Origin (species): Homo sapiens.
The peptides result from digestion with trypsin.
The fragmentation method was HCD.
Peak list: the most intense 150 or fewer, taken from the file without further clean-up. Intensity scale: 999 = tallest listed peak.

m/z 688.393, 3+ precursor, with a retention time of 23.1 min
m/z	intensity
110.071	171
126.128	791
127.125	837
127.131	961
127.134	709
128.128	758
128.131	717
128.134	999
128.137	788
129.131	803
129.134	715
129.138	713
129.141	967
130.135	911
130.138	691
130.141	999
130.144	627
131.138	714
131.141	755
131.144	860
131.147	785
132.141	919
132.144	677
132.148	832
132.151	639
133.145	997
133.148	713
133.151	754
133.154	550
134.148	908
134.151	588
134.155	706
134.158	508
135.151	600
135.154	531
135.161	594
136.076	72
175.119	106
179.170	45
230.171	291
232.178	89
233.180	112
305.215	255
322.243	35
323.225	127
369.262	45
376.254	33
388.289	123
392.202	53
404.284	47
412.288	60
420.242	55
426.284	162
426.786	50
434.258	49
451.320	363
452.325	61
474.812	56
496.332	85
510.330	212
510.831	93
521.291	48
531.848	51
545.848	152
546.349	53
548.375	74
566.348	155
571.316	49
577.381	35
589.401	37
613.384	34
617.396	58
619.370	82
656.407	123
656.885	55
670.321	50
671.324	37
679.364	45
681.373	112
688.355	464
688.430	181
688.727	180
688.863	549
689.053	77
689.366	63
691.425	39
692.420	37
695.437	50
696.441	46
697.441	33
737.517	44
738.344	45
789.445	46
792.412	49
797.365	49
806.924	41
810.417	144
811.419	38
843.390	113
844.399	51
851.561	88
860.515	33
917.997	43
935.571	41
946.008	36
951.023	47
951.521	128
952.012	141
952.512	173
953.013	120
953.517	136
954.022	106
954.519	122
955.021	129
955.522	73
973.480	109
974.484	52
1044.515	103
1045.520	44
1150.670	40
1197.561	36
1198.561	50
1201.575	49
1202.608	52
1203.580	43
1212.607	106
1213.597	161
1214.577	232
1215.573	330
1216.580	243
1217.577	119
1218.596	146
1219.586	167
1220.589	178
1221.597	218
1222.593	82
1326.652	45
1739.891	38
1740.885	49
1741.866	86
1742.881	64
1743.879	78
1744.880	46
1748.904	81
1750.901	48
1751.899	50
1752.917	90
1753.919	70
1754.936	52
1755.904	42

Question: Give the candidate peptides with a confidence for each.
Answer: [TMTpro]-K[TMTpro]NPAAYEN[Deamidated]DK[TMTpro]
Confidence: 0.99

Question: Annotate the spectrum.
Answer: 451.32 = y1 | 566.35 = y2 | 681.37 = y3 | 810.42 = y4 | 973.48 = y5 | 1044.52 = y6 | 1212.61 = y8 | 1326.65 = y9 | 737.52 = b1 | 369.26 = b1^2+ | 851.56 = b2 | 426.28 = b2^2+ | 474.81 = b3^2+ | 510.33 = b4^2+ | 545.85 = b5^2+ | 806.92 = b9^2+ | 792.41 = y4-18 | 136.08 = immonium Y | 305.22 = tag ion | 126.13 = reporter ion | 127.13 = reporter ion | 127.13 = reporter ion | 127.13 = reporter ion | 128.13 = reporter ion | 128.13 = reporter ion | 128.13 = reporter ion | 128.14 = reporter ion | 129.13 = reporter ion | 129.13 = reporter ion | 129.14 = reporter ion | 129.14 = reporter ion | 130.14 = reporter ion | 130.14 = reporter ion | 130.14 = reporter ion | 130.14 = reporter ion | 131.14 = reporter ion | 131.14 = reporter ion | 131.14 = reporter ion | 131.15 = reporter ion | 132.14 = reporter ion | 132.14 = reporter ion | 132.15 = reporter ion | 132.15 = reporter ion | 133.15 = reporter ion | 133.15 = reporter ion | 133.15 = reporter ion | 133.15 = reporter ion | 134.15 = reporter ion | 134.15 = reporter ion | 134.16 = reporter ion | 134.16 = reporter ion | 135.15 = reporter ion | 135.15 = reporter ion | 135.16 = reporter ion | 426.79 = b2^2+ isotope | 452.33 = y1 isotope | 510.83 = b4^2+ isotope | 546.35 = b5^2+ isotope | 811.42 = y4 isotope | 974.48 = y5 isotope | 1045.52 = y6 isotope

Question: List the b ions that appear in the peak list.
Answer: b1, b2, b3, b4, b5 and b9.

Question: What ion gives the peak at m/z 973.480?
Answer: m/z 973.480 is y5: the last 5 residues (YENDK), charge 1+.